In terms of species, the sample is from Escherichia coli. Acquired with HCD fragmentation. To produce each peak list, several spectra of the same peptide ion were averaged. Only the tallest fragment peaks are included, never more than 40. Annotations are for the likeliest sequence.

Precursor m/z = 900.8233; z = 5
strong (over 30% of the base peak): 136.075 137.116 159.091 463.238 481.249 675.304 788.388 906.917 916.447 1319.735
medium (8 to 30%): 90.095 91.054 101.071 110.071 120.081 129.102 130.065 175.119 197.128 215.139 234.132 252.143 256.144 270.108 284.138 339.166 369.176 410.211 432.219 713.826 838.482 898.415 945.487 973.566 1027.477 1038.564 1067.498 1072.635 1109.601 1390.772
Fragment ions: {"175.119": "y1 +R", "432.219": "y3 +QE", "675.304": "y5 +NE", "788.388": "y6 +L", "916.447": "y7 +Q", "1067.498": "b9", "713.826": "b12++ +PFD", "906.917": "b16++", "1027.477": "y8-NH3", "197.128": "int. IT-H2O", "215.139": "int. IT", "256.144": "int. PW-CO", "270.108": "int. PGD", "284.138": "int. PW", "369.176": "int. PGDV", "101.071": "imm. Q", "110.071": "imm. H", "120.081": "imm. F", "136.075": "imm. Y", "159.091": "imm. W"}
ID: YPNDQVGRHPFDGITDPWYNPGDVKGSDTNIQQLNEQER
P(correct): 0.60
Could also be: other (0.40)